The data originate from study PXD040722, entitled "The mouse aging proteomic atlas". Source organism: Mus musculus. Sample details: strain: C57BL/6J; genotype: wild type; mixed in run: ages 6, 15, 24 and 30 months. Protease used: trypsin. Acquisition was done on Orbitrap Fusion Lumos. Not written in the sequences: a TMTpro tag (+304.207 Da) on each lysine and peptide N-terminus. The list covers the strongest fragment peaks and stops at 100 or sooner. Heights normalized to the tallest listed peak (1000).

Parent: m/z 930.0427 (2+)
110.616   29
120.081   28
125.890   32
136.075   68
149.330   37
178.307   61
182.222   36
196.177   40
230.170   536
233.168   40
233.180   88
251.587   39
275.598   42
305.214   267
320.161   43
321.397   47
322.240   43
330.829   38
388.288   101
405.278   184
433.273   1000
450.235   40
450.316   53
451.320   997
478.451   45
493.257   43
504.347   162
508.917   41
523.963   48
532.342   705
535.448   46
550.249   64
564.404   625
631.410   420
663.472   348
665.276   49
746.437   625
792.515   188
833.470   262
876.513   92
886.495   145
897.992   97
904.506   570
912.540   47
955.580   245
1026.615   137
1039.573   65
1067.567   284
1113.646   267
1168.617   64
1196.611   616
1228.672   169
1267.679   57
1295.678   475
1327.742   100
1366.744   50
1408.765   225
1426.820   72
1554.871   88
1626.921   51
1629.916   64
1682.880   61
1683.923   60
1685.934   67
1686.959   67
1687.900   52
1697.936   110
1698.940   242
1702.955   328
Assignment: QVVDSAYEVIK (confident)
Mods: only the fixed ones
Formula: C72[13C]14H141N15[15N]4O25
Matched intensity: 75%
Cleavages seen: 10 of 10
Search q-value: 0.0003
Protein: L-lactate dehydrogenase A chain (Ldha, P06151)
Interpreted peaks: b1 (433.273) | y1 (451.320) | b2 (532.342) | b4 (746.437) | y2 (564.404) | b8 (1196.611) | b6 (904.506) | b9 (1295.678) | b3 (631.410) | y3 (663.472) | b7 (1067.567) | cleaved tag (305.214) | y7 (1113.646) | b5 (833.470) | y5 (955.580) | b10 (1408.765) | y4 (792.515) | a1 (405.278) | y8 (1228.672) | a2 (504.347) | b6-H2O (886.495) | y6 (1026.615) | y9 (1327.742) | a6 (876.513) | y10 (1426.820) | Imm-Y (136.075) | a7 (1039.573) | a8 (1168.617) | a9 (1267.679)